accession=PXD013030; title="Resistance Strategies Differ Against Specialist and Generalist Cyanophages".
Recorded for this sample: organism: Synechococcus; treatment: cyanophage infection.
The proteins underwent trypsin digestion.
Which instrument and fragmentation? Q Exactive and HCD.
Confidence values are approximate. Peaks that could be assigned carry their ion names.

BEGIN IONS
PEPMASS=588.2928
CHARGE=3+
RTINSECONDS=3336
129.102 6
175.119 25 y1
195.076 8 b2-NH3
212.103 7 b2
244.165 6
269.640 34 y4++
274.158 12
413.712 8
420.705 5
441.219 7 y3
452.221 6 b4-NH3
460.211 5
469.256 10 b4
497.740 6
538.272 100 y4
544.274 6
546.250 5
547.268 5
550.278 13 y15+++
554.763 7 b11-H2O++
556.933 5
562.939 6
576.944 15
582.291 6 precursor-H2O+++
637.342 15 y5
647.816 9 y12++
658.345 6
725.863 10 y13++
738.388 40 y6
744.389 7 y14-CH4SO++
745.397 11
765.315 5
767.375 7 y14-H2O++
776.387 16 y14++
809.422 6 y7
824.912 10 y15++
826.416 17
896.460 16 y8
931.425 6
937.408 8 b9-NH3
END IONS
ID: NPTRPGPM(ox)SATVPHER (confidence 98%)
Mods: oxidation on M8; Theoretical neutral mass: 1761.8581 Da; Precursor error: -0.8 ppm; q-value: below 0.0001; Precursor neutral mass: 1761.857 Da